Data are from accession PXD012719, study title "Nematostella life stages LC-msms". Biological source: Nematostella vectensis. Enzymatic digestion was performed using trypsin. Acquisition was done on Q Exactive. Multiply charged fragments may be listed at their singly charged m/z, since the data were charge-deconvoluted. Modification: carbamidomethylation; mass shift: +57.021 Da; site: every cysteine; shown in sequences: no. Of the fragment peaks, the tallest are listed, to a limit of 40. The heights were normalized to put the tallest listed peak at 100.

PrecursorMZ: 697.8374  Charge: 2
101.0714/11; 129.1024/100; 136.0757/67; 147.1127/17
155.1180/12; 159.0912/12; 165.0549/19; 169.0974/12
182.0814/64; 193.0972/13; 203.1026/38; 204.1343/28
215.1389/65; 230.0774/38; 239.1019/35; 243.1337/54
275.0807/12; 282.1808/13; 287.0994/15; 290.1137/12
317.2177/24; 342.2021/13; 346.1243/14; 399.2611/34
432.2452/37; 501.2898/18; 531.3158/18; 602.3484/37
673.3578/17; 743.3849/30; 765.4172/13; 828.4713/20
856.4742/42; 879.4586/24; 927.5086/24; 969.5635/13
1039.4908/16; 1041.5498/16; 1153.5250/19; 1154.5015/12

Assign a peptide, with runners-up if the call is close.
KVAAMQNLANDGY
Confidence: 99%

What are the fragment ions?
imm. Y	136.0757
y1	182.0814
b8	856.4742
y2	239.1019
b7	743.3849
b9	927.5086
a8	828.4713
b5	501.2898
b10	1041.5498
internal-NDG	287.0994
b3-NH3	282.1808
imm. Q	101.0714

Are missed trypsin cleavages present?
The enzyme failed to cut after K1, giving a count of 1.